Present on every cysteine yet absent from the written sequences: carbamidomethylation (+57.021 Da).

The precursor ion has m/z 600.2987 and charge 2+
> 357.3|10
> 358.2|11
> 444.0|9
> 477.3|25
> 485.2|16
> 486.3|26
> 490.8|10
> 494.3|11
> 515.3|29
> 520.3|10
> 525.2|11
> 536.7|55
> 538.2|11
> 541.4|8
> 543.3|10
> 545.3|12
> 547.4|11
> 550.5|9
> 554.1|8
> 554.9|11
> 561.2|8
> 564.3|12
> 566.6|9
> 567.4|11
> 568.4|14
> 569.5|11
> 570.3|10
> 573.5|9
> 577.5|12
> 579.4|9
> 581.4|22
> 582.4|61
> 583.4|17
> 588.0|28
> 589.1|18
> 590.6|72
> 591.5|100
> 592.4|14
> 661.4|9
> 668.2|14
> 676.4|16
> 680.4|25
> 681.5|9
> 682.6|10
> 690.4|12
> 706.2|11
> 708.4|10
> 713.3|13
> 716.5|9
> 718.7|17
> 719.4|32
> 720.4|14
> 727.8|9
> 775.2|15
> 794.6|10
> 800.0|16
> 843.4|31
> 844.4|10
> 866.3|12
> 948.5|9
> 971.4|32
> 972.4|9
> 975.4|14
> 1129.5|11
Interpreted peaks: 357.3 [b3+] | 486.3 [y8++] | 494.3 [y4+] | 520.3 [b4+] | 591.5 [precursor-H2O++] | 680.4 [y6+] | 681.5 [y6+ isotope] | 706.2 [b6+] | 843.4 [y7+] | 844.4 [y7+ isotope] | 971.4 [y8+] | 972.4 [y8+ isotope]
Candidates, best first:
- VEQYGEIYAK	99%
Mods: none | Share of listed intensity explained: 25% | Residues the ladder does not order: V1-E2, G5-E6, I7-K10

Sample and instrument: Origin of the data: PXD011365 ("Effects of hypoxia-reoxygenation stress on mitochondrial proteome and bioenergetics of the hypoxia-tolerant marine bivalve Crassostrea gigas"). Species of origin: Magallana gigas. Sample details: material: gill mitochondria; extract: phosphoprotein-enriched mitochondrial proteins. Digested with trypsin. The fragment scans are low resolution (about ±0.5 m/z).